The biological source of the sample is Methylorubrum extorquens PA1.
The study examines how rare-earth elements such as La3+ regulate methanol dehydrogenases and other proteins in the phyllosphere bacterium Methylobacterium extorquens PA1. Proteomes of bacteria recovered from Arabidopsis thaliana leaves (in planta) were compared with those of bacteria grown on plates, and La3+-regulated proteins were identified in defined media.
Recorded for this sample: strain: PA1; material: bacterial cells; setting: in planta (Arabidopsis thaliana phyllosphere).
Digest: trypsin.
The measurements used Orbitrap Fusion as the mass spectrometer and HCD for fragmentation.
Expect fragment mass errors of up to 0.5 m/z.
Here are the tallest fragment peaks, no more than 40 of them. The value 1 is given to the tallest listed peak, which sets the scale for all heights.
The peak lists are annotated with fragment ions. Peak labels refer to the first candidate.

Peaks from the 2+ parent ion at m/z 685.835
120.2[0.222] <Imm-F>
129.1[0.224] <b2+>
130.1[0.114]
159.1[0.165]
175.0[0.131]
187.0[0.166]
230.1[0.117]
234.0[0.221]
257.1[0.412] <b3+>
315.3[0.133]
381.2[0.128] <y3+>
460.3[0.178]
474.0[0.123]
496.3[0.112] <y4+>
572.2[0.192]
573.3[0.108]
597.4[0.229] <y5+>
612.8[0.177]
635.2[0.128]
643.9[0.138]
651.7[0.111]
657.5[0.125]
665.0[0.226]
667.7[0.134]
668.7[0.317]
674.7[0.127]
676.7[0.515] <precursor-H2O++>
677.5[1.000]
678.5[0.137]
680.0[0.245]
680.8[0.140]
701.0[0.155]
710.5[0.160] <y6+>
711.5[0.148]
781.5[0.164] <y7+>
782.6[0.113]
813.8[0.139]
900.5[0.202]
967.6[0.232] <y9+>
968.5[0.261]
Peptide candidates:
- AGQFGEAITDFSK	confident
Modified residues: none | Share of listed intensity explained: 30% | Bond coverage: 8 of 12 | Observed mass: 1369.655 Da | Residues the ladder does not order: A1-G2, G5-E6, F11-K13